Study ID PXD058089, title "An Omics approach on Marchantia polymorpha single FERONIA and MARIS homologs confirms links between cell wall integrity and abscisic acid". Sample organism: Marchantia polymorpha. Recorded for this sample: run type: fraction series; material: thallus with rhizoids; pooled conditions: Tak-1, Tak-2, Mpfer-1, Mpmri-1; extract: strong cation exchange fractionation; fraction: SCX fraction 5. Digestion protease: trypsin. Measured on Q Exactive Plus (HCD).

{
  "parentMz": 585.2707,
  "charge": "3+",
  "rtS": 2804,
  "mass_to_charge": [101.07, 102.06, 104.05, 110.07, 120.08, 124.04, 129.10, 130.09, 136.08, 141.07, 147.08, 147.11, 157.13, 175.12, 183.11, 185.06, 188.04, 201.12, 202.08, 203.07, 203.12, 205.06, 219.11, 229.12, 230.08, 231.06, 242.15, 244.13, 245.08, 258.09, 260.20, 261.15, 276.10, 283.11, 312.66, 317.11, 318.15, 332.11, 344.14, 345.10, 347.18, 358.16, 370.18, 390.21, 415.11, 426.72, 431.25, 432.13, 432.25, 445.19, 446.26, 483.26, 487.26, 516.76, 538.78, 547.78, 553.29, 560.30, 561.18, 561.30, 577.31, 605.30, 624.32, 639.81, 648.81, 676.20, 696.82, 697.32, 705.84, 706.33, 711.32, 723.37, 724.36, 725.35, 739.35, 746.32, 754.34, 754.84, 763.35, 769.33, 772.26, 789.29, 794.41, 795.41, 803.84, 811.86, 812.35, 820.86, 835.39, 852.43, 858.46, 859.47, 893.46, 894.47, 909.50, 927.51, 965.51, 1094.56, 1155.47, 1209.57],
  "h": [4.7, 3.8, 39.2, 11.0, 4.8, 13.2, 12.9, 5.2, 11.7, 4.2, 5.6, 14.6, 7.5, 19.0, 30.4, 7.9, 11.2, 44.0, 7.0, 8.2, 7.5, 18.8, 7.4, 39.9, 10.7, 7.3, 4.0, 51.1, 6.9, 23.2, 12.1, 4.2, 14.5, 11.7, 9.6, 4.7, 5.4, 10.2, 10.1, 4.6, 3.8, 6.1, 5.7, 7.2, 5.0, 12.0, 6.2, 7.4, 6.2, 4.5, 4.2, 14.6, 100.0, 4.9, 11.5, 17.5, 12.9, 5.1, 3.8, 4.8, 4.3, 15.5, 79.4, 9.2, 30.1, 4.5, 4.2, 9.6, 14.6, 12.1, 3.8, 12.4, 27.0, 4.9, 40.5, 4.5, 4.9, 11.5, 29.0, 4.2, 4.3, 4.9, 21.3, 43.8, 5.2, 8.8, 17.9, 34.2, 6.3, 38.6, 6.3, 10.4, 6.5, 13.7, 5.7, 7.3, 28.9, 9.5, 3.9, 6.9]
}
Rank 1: LDDNSDELLDHPSQR
Estimated probability: 99%
Other contenders: nothing close
Molecular formula: C71H112N22O30; Monoisotopic mass: 1752.7915 Da; Precursor error: -0.7 ppm; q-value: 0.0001; From protein: Myb-like domain-containing protein (AXG93_1163s1120, A0A176VWE5); Location: 578-592; Species: Marchantia polymorpha
Annotation: 101.07: imm Q, 102.06: imm E, 110.07: imm H, 175.12: y1, 185.06: internal SD-H2O, 201.12: a2, 202.08: internal NS, 203.07: internal SD, 229.12: b2, 230.08: internal DN, 231.06: internal DD, 245.08: internal DE, 312.66: y5^2, 317.11: internal DNS, 332.11: internal SDE, 344.14: b3, 345.10: internal DDN, 358.16: internal DEL, 370.18: y6^2, 390.21: y3, 426.72: y7^2, 432.13: internal DDNS, 445.19: internal SDEL, 483.26: y8^2, 487.26: y4, 538.78: y9-H2O^2, 547.78: y9^2, 605.30: y10^2, 624.32: y5, 639.81: y11-H2O^2, 648.81: y11^2, 696.82: y12-H2O^2, 697.32: y12-NH3^2, 705.84: y12^2, 739.35: y6, 754.34: y13-H2O^2, 754.84: y13-NH3^2, 763.35: y13^2, 772.26: b7-NH3, 789.29: b7, 811.86: y14-H2O^2, 812.35: y14-NH3^2, 820.86: y14^2, 852.43: y7, 965.51: y8, 1094.56: y9, 1209.57: y10